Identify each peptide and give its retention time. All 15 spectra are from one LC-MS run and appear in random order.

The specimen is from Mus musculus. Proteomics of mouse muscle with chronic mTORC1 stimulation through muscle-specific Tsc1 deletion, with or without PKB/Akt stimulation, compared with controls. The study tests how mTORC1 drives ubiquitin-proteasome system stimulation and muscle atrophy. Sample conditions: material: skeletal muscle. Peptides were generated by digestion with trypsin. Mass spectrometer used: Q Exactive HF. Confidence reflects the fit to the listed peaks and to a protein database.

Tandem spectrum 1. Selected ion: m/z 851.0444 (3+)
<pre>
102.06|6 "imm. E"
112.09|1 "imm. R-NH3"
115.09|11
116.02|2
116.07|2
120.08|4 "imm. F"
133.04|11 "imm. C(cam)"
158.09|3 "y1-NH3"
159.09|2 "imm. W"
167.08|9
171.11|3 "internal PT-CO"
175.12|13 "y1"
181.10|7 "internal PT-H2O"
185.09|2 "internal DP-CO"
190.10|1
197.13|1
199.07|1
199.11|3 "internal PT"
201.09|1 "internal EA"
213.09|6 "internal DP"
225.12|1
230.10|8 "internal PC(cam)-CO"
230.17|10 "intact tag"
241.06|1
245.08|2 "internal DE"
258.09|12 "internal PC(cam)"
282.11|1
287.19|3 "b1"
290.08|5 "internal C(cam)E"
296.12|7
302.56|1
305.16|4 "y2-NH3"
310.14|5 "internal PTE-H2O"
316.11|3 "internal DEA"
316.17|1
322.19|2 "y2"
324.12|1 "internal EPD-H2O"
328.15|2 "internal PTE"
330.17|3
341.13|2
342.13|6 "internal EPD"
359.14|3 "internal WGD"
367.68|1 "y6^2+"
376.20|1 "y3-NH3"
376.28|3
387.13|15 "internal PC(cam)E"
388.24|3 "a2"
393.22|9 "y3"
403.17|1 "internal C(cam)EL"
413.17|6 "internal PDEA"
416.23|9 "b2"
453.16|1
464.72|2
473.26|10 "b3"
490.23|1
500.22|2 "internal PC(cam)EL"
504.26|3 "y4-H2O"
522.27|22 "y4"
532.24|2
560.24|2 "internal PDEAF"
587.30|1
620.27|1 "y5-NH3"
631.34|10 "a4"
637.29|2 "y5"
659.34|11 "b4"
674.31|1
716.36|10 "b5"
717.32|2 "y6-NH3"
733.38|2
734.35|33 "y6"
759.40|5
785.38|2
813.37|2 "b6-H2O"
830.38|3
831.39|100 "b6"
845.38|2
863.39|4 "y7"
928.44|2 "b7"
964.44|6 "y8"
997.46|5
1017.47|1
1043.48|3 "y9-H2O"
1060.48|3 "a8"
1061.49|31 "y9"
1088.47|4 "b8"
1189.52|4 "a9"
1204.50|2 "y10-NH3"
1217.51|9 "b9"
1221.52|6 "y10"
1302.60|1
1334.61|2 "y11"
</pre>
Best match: (tmt)-GEGWGDPC(cam)ELC(cam)PTEPDEAFR
Reliability: very high, 99%
RT (min): 64.4

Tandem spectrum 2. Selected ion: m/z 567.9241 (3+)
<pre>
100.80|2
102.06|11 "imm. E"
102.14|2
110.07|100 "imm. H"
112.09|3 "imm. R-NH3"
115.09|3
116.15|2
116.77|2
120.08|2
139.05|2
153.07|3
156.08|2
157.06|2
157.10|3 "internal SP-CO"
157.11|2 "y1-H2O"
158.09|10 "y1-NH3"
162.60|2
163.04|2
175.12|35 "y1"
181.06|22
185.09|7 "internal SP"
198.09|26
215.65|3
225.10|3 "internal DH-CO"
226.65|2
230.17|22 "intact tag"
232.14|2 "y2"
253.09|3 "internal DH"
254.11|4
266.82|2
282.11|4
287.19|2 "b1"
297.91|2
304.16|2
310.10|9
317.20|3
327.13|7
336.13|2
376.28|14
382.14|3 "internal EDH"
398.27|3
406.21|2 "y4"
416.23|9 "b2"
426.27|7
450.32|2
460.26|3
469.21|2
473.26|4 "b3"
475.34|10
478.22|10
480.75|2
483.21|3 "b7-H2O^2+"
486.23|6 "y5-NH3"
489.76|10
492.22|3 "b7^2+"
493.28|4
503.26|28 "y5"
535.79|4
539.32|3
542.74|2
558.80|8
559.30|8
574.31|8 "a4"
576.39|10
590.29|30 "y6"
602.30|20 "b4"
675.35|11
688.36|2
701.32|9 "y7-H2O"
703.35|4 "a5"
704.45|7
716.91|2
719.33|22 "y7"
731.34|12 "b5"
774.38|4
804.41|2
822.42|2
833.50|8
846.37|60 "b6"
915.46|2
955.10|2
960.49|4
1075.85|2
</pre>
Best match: (tmt)-GEGEEDHESPSSGR
Reliability: very high, 99%
RT (min): 13.6

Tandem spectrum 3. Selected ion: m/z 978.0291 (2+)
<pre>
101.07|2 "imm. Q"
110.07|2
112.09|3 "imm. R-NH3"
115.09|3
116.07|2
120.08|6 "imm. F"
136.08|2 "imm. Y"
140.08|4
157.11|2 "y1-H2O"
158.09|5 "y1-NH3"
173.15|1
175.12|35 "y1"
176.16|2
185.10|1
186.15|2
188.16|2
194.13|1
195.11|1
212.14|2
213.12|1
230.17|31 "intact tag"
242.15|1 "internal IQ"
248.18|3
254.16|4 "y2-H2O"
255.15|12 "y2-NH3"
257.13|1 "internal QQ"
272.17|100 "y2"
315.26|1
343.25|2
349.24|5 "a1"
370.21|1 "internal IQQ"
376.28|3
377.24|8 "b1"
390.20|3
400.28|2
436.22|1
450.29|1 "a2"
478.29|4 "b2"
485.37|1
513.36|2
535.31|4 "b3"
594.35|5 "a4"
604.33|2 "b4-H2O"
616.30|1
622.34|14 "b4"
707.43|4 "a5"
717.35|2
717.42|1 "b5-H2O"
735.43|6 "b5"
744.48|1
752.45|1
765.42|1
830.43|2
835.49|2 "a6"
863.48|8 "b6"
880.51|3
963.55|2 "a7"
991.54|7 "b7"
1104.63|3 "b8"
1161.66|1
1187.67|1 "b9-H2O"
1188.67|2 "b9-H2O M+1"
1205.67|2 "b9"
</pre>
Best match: (tmt)-FTGSIQQLTIYSDPR
Reliability: very high, 99%
RT (min): 66.9

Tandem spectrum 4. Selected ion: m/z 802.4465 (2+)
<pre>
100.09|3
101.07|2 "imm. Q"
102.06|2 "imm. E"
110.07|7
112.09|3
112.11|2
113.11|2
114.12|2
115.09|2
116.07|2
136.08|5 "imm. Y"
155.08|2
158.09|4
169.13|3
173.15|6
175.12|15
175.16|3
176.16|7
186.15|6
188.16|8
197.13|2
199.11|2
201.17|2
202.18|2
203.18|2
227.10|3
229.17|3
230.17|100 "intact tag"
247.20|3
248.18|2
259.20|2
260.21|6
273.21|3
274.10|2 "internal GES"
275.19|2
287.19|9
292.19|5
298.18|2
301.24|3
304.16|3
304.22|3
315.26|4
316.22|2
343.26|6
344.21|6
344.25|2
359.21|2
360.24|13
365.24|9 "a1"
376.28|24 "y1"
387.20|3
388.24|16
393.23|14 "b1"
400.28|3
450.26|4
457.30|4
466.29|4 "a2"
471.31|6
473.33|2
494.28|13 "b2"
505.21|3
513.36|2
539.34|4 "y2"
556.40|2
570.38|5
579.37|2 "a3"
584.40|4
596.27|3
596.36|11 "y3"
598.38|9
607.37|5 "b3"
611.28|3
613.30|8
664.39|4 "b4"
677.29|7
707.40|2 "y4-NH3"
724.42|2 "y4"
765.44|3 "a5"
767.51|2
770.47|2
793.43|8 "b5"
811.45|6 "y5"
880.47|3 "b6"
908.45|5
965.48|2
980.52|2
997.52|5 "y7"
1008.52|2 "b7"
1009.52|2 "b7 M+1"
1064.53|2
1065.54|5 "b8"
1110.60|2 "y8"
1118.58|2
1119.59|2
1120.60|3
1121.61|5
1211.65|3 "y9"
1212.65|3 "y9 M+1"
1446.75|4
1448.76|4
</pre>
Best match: (tmt)-YTLGESQGYK(tmt)
Reliability: very high, 99%
RT (min): 40.8

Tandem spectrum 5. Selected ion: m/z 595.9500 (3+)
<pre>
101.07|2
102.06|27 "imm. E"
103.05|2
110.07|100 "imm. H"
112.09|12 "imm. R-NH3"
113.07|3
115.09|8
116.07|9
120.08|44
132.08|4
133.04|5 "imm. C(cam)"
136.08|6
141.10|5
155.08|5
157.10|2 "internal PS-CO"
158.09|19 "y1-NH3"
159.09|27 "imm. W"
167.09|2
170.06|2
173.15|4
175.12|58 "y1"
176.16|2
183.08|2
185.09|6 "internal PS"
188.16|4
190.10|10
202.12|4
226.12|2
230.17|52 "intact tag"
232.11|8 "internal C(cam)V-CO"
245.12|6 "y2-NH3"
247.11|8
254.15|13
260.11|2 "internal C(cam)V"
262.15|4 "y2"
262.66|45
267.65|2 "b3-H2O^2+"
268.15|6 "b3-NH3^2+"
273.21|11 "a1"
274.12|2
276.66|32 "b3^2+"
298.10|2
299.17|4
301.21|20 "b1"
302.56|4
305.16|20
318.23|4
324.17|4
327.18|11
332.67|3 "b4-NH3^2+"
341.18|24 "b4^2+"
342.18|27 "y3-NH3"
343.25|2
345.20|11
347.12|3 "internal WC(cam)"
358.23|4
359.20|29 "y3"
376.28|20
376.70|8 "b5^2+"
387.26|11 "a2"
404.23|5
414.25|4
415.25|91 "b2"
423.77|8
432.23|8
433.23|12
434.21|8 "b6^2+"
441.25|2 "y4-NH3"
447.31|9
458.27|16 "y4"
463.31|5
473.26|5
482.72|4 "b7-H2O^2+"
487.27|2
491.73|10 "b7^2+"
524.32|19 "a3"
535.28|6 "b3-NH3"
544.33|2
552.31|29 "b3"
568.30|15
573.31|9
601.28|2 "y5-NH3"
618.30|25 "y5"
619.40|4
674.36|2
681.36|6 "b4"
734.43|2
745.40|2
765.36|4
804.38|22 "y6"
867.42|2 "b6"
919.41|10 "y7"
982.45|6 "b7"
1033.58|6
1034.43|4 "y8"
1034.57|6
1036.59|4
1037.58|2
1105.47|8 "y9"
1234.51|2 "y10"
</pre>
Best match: (tmt)-ANHEADDWC(cam)VPSR
Reliability: high, 90%
Another precursor seems to contribute: (tmt)-DIDTAAK(tmt) (2+, m/z 596.36): y1 376.28, y2 447.31, b3 573.31, y4 619.40, b4 674.36, y5 734.43, b5 745.40
RT (min): 31.9

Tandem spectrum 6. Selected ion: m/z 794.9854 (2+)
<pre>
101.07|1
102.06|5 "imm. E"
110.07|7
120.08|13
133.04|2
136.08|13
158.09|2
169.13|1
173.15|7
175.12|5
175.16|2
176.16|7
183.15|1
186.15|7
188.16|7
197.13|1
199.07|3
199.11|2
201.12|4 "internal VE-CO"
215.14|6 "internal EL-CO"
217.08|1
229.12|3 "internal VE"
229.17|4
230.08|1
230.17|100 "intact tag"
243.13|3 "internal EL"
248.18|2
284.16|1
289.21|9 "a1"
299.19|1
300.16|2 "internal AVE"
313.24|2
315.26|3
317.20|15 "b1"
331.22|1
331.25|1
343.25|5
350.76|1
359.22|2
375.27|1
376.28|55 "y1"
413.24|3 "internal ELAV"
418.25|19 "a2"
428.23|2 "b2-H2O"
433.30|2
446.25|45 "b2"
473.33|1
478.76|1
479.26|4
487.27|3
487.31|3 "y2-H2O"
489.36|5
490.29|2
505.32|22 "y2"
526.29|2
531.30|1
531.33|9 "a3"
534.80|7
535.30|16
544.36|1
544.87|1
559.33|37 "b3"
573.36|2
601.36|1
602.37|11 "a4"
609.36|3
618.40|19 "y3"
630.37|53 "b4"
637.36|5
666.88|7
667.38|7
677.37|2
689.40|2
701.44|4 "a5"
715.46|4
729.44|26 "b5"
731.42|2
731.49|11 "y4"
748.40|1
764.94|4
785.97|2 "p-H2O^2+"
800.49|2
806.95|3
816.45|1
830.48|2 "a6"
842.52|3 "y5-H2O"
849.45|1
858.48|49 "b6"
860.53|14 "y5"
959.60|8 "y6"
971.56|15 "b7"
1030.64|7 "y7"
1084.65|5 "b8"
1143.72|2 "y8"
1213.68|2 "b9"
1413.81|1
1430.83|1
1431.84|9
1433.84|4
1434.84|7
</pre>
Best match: (tmt)-SELAVEILEK(tmt)
Reliability: very high, 99%
RT (min): 76.7

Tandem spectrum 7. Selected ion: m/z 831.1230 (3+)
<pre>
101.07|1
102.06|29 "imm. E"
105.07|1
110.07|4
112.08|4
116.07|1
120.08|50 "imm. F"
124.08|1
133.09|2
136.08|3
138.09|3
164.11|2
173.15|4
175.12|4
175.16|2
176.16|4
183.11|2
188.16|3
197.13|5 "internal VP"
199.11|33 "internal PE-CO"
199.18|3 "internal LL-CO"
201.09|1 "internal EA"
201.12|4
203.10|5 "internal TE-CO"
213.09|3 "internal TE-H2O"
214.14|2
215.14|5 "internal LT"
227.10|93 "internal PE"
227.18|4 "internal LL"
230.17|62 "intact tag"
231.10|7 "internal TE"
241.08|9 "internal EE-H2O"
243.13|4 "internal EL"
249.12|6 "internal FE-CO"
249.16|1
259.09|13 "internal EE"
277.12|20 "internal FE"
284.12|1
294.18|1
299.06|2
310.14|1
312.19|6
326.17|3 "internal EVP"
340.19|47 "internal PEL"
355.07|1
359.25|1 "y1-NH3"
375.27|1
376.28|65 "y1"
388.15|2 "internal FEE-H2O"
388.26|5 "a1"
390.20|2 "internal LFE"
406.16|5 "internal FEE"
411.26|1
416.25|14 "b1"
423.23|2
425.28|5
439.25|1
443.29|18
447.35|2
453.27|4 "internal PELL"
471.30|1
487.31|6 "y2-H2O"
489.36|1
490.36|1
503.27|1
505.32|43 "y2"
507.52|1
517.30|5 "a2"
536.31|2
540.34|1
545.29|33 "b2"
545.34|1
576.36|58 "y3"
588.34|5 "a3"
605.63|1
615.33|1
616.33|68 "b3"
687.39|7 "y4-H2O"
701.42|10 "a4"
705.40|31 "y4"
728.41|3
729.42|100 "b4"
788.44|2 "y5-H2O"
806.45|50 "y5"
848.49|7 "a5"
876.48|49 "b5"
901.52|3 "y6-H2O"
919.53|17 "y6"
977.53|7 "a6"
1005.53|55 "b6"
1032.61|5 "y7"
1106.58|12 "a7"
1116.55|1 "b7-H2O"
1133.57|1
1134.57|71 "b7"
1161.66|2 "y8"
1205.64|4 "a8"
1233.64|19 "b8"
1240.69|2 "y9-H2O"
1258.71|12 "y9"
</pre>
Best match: (tmt)-WEALFEEVPELLTEAEK(tmt)
Reliability: very high, 99%
RT (min): 99.5

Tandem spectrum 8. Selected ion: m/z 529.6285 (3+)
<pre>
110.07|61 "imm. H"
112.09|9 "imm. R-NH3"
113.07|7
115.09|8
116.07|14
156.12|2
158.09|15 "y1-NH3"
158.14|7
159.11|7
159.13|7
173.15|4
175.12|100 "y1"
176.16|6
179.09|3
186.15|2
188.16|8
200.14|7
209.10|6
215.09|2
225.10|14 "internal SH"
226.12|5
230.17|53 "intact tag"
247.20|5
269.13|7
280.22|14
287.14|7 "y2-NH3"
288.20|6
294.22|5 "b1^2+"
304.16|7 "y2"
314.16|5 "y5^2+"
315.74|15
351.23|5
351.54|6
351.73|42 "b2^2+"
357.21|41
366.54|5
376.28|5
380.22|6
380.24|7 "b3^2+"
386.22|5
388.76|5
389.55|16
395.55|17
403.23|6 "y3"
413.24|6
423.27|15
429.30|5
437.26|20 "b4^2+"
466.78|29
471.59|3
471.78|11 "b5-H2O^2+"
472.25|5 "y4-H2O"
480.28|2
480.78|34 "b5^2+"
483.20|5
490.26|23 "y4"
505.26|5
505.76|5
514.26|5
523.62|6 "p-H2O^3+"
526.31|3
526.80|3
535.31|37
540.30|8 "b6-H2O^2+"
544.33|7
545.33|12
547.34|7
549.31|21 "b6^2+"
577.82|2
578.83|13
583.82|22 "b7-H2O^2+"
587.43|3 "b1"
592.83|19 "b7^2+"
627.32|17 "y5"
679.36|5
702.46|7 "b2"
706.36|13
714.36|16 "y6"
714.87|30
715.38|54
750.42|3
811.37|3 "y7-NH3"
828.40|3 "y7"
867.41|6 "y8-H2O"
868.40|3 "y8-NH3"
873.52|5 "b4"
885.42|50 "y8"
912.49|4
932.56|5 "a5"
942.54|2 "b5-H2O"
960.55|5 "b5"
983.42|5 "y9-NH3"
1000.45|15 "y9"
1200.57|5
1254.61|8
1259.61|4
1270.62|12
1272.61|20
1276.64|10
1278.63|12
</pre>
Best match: (tmt)-K(tmt)DGNSHSVER
Reliability: very high, 99%
RT (min): 17.4

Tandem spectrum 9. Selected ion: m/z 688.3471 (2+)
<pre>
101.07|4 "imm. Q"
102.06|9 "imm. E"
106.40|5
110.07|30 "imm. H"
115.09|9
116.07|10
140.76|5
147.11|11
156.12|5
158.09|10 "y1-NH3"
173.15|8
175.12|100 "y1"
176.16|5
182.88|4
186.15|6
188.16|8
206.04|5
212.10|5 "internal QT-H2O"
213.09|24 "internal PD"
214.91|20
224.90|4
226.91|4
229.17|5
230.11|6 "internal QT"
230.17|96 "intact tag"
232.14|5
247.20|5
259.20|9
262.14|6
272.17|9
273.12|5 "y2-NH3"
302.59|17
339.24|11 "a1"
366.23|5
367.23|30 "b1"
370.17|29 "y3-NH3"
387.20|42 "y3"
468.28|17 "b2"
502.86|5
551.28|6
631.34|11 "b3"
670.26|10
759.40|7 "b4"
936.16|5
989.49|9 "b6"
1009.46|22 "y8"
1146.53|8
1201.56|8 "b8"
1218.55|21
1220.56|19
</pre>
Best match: (tmt)-HTYQTEPDR
Reliability: very high, 99%
RT (min): 16.8

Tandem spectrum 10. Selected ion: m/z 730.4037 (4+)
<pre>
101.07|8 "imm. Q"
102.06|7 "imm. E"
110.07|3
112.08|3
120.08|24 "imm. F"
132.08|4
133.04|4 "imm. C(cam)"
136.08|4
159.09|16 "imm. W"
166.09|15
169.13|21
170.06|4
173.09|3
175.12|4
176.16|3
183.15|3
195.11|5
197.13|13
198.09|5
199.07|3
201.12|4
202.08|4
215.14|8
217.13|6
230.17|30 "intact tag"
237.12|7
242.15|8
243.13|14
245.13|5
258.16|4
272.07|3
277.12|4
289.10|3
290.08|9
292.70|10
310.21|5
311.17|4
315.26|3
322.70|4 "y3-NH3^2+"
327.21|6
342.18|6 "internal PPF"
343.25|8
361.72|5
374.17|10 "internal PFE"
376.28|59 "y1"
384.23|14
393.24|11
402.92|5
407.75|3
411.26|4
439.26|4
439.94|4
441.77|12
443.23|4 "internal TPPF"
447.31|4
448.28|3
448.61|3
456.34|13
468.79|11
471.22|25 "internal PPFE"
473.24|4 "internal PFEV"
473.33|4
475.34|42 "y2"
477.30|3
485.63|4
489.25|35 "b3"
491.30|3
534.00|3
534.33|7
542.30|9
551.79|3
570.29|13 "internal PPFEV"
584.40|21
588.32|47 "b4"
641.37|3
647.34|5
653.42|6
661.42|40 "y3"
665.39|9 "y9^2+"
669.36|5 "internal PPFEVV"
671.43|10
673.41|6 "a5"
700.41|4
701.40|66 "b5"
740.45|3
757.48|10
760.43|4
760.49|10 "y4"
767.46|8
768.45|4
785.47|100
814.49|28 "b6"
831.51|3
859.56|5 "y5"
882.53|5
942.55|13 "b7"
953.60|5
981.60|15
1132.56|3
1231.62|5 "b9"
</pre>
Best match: (tmt)-GSDVILQC(cam)EISGTPPFEVVWVK(tmt)
Reliability: very high, 99%
RT (min): 91.7

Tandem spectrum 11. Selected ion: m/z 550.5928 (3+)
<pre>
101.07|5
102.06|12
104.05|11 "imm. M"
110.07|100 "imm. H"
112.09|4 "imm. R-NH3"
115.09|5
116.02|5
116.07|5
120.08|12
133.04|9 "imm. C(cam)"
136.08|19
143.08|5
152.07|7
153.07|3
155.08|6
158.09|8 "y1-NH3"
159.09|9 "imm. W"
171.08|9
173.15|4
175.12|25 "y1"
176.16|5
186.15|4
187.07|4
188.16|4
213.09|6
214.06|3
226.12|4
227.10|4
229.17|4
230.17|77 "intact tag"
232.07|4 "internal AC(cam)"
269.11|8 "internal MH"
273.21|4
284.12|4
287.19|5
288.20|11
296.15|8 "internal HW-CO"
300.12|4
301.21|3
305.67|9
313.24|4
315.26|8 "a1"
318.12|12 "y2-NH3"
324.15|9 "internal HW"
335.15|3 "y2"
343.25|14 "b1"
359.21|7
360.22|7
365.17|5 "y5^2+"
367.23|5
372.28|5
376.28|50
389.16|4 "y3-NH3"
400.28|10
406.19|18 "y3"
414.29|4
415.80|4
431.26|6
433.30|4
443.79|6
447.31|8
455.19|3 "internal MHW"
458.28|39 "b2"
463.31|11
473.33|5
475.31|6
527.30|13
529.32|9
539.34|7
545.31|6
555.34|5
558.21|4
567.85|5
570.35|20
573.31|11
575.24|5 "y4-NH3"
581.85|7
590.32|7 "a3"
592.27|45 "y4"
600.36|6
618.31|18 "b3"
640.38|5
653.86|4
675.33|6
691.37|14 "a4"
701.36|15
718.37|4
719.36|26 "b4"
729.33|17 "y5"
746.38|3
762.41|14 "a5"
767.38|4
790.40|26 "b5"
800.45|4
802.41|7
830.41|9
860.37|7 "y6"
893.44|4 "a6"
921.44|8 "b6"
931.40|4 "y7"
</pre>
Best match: (tmt)-LDC(cam)TAMHWAC(cam)R
Reliability: very high, 99%
RT (min): 45.2

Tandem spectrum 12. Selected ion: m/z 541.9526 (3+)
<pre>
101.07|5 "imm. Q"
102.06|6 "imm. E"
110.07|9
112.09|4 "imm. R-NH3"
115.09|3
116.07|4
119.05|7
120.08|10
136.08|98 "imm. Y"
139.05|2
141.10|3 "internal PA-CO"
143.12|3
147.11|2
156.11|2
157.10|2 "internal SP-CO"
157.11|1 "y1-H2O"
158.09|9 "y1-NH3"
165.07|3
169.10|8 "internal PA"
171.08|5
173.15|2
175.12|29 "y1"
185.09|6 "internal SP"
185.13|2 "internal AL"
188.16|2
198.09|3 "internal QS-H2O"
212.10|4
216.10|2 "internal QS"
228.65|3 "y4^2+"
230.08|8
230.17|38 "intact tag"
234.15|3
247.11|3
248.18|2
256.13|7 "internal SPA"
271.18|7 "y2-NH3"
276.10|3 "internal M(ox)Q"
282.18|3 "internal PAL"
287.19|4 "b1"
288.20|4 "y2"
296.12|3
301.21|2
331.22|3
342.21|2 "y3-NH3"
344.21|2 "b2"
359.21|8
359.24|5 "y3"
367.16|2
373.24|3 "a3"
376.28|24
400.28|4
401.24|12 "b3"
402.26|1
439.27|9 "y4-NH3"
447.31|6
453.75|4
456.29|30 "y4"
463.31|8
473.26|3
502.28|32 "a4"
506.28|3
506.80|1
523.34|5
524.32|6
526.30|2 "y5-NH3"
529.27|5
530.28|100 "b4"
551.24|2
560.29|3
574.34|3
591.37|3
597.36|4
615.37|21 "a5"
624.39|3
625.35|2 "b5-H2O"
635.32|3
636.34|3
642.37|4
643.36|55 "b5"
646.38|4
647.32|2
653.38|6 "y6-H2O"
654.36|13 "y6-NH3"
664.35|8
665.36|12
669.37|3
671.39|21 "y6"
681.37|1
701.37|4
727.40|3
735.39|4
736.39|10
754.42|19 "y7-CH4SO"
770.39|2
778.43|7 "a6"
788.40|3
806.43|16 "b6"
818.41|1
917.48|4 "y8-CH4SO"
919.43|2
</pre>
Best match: (tmt)-GGGELYM(ox)QSPALR
Reliability: very high, 99%
RT (min): 41.3

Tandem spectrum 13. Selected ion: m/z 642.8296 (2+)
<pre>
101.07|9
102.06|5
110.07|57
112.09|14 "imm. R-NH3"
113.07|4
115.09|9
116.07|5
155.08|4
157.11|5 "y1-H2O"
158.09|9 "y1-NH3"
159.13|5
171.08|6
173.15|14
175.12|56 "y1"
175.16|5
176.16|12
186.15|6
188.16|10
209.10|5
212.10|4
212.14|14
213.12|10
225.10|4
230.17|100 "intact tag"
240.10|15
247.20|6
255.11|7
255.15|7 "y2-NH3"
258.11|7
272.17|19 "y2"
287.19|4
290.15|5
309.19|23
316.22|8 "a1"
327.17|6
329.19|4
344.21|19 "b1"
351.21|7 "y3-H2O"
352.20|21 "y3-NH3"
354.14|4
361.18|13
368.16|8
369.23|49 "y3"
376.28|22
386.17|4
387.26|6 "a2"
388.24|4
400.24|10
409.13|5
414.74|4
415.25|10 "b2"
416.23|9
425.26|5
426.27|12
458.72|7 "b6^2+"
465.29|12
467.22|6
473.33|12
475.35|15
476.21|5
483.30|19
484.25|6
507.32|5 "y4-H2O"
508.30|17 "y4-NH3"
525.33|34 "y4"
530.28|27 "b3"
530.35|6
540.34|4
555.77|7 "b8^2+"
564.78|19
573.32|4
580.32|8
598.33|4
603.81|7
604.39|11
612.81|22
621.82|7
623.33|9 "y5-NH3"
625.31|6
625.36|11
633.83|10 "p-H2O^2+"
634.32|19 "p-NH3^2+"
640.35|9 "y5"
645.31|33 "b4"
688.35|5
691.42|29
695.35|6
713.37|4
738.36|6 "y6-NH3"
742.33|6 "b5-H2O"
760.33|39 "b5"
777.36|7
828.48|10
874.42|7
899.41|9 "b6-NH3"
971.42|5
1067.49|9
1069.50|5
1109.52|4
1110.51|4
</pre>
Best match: (tmt)-NADDDRPPR
Reliability: very high, 99%
RT (min): 18.4

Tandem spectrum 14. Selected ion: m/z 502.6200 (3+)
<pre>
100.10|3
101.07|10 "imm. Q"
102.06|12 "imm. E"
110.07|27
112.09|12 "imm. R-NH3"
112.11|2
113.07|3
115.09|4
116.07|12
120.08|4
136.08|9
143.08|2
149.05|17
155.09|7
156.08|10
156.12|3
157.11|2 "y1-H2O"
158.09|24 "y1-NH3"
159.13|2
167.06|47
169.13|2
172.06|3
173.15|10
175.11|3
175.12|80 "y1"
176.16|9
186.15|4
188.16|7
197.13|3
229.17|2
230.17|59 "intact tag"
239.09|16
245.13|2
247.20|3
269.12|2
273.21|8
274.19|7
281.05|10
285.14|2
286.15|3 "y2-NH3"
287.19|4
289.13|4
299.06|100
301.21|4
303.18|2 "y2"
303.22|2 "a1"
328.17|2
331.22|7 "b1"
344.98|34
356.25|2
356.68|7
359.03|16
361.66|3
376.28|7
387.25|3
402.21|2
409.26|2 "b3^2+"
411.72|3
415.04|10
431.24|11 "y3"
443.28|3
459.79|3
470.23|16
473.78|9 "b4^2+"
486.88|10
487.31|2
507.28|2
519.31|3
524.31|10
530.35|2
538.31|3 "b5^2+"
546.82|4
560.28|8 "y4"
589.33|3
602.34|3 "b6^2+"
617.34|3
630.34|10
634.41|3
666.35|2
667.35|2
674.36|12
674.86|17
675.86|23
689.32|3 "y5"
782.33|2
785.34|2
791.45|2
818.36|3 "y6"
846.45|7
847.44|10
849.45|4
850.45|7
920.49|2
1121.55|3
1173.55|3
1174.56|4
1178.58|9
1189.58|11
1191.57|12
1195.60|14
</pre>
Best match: (tmt)-TK(tmt)EEEQQR
Reliability: very high, 99%
RT (min): 16.3

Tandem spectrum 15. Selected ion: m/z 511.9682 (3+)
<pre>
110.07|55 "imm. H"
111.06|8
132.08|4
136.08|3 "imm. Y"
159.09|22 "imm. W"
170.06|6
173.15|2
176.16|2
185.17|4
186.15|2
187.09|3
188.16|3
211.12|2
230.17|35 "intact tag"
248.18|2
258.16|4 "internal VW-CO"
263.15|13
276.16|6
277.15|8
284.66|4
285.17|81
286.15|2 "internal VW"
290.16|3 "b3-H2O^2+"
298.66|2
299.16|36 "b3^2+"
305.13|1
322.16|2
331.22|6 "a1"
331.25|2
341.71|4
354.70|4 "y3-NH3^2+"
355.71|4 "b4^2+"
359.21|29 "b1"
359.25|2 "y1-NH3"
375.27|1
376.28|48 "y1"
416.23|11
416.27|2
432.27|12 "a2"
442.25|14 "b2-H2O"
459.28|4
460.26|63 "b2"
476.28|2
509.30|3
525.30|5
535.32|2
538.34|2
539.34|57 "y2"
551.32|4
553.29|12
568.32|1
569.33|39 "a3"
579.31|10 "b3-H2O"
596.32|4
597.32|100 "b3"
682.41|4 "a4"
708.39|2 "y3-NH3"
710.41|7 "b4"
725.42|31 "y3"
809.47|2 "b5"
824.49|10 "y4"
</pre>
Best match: (tmt)-ETHIVWYK(tmt)
Reliability: very high, 99%
RT (min): 45.7